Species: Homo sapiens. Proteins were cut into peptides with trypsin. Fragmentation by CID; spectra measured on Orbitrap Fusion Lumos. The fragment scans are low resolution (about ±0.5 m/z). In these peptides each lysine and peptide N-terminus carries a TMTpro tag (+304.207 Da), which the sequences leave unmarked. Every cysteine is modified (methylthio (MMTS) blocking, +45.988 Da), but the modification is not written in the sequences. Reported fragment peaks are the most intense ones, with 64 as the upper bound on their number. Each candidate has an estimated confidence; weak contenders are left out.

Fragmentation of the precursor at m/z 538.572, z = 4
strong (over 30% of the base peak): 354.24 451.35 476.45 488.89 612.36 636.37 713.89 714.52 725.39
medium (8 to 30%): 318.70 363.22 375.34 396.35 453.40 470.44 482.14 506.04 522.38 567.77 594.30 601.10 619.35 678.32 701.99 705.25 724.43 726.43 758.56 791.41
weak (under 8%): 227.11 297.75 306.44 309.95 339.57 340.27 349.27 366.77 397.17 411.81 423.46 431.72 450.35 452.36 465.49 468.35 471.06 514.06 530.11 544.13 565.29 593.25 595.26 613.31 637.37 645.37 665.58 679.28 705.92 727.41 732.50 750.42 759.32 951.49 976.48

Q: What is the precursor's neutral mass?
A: Computed: 2150.259 Da. Method: (m/z − 1.00728) × 4.

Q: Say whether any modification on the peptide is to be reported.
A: No modifications to list.

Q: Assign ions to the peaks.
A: y1 (451.35) | y2 (522.38) | y3 (636.37) | y3²⁺ (318.70) | y4²⁺ (375.34) | y8²⁺ (601.10) | y9²⁺ (665.58) | y10²⁺ (713.89) | b3 (612.36) | b4 (725.39) | b4²⁺ (363.22) | b6 (951.49) | b6²⁺ (476.45) | b9²⁺ (645.37) | b10²⁺ (701.99) | b11²⁺ (758.56) | y3-NH3 (619.35) | y4-NH3 (732.50) | b3-H2O (594.30) | y1 iso1 (452.36) | b3-H2O iso1 (595.26) | b3 iso1 (613.31) | y3 iso1 (637.37) | b4 iso1 (726.43)

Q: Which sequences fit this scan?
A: GYSLPEPIQLLNAK, 99%

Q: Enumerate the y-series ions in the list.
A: y1, y2, y3, y4, y8, y9 and y10.

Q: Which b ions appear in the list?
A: b3, b4, b6, b9, b10 and b11.